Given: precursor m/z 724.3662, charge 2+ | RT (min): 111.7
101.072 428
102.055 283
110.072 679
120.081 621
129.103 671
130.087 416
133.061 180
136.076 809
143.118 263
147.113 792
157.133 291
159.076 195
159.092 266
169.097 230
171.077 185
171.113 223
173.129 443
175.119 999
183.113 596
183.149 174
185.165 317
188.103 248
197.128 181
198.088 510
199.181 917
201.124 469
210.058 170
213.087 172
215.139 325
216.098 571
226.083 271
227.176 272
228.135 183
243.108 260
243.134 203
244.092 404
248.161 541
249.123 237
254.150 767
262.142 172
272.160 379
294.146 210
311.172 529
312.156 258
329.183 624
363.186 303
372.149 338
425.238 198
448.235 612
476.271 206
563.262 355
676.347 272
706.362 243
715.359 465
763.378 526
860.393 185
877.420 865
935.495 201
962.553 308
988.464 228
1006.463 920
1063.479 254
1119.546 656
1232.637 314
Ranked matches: {"QSLLENSIDMAAR": 0.99}
Modified residues: none | Formula: C59H102N18O22S | Precursor error: +2.9 ppm | Bond coverage: 9 of 12 | Source protein: Delta(3,5)-Delta(2,4)-dienoyl-CoA isomerase, mitochondrial (CELE_Y25C1A.13, Q9TYL2) | Position in protein: 223-235 | Neutral mass: 1446.718 Da | Order not shown by the fragments: Q1-S2, M10-A12
Peak assignments: a1 101.072, imm(E) 102.055, y1 175.119, a2 188.103, b2-H2O 198.088, b2 216.098, b3-H2O 311.172, b3-NH3 312.156, b3 329.183, b4-NH3 425.238, y4 448.235, y5 563.262, y6 676.347, precursor-H2O++ 715.359, y7 763.378, y8-NH3 860.393, y8 877.420, y9 1006.463, y10 1119.546, y11 1232.637

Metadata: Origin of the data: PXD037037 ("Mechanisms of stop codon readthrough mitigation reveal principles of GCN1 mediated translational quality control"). The study's record names Caenorhabditis elegans and Homo sapiens. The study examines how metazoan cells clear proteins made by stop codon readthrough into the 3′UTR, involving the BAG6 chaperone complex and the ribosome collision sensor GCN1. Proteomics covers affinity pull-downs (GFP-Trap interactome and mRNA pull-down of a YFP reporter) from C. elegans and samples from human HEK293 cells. Digest: trypsin. Mass spectrometer: Q Exactive HF. Fragmentation method: HCD.